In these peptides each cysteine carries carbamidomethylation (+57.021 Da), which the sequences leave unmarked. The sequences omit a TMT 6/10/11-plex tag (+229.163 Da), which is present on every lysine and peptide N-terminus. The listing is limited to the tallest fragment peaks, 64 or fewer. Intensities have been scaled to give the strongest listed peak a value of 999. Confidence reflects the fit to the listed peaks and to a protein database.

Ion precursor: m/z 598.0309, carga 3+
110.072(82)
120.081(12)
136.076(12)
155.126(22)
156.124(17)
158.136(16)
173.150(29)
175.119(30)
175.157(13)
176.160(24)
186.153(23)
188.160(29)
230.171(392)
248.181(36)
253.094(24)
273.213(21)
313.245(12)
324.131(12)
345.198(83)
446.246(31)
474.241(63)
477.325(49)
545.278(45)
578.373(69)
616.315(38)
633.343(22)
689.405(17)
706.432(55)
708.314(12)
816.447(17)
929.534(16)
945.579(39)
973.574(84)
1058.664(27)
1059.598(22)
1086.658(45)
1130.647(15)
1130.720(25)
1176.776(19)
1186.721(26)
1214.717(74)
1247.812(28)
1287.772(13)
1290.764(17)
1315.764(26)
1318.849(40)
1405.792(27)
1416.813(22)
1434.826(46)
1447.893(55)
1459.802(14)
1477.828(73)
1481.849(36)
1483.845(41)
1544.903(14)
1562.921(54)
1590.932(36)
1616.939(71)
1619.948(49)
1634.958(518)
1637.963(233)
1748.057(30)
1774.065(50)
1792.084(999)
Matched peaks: y2 +TK at 477.325, y3 +T at 578.373, y4 +Q at 706.432, y6 +KL at 1176.776, y7 +A at 1247.812, y8 +A at 1318.849, y9 +E at 1447.893, b1 +D at 345.198, b2 +E at 474.241, b3 +A at 545.278, b4 +A at 616.315, b5 +K at 973.574, b6 +L at 1086.658, b7 +Q at 1214.717, b8 +T at 1315.764, b9 +T at 1416.813, y4-NH3 at 689.405, a2 at 446.246, a5 at 945.579, a6 at 1058.664, a7 at 1186.721, a8 at 1287.772, parent at 1792.084, whole tag at 230.171
Rank 1: DEAAKLQTTK
Confidence: 0.99
Modifications: only the fixed ones; Mass error: -0.1 ppm; Share of listed intensity explained: 56%; Protein's organism: Homo sapiens; Measured neutral mass: 1791.071 Da; Residues whose order the peaks leave open: none

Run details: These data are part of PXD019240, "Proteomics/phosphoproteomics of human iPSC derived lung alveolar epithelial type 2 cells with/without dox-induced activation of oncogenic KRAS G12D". The sample was obtained from Homo sapiens. Conditions of this sample: strain: iPSC line with NKX2-1 GFP and SFTPC tdTomato reporters; material: iPSC-derived alveolar epithelial type 2 cells; genotype: doxycycline-inducible KRAS G12D in AAVS1; extract: whole proteome; tmt mix: doxycycline vs vehicle. Digestion protease: trypsin. The mass spectrometer was Q Exactive HF-X. The peak lists were processed by MaxQuant, which moves fragments of known charge to their 1+ m/z.